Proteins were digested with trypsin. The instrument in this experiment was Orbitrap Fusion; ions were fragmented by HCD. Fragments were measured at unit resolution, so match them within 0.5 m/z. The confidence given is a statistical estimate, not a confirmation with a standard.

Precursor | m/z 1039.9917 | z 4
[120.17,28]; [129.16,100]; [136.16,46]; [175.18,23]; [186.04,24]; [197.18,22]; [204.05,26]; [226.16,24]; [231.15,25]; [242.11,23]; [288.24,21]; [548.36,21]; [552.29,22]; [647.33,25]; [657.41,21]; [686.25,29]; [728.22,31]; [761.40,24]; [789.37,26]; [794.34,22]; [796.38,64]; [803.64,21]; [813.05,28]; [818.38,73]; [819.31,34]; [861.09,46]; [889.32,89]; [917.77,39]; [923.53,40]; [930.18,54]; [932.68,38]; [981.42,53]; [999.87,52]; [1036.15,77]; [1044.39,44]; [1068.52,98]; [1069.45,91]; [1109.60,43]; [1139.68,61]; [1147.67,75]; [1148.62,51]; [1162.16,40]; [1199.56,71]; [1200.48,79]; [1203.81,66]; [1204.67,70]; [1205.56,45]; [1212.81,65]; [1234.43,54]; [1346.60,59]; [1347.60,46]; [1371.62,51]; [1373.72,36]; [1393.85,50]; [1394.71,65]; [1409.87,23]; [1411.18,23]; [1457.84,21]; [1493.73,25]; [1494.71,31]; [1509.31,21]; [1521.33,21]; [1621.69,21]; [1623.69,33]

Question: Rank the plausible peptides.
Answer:
1. YPDSHQLFVGNLPHDIDESELKEFFMSYGNVMELR (0.99)

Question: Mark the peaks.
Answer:
175.18,y1 +R
288.24,y2 +L
548.36,y4 +ME
647.33,y5 +V
761.40,y6 +N
818.38,y7 +G
981.42,y8 +Y
1068.52,y9 +S
1199.56,y10 +M
1346.60,y11 +F
1493.73,y12 +F
813.05,y20+++
1393.85,y23++ +PHD
728.22,b6
1371.62,b12
686.25,b12++
803.64,b14++ +PH
861.09,b15++ +D
1147.67,b20++
794.34,b14-H2O++
1203.81,b21++ or b31+++
120.17,imm(F)
136.16,imm(Y)
819.31,y7 isotope
1347.60,y11 isotope

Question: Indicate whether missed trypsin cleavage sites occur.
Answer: 1 missed, following K22.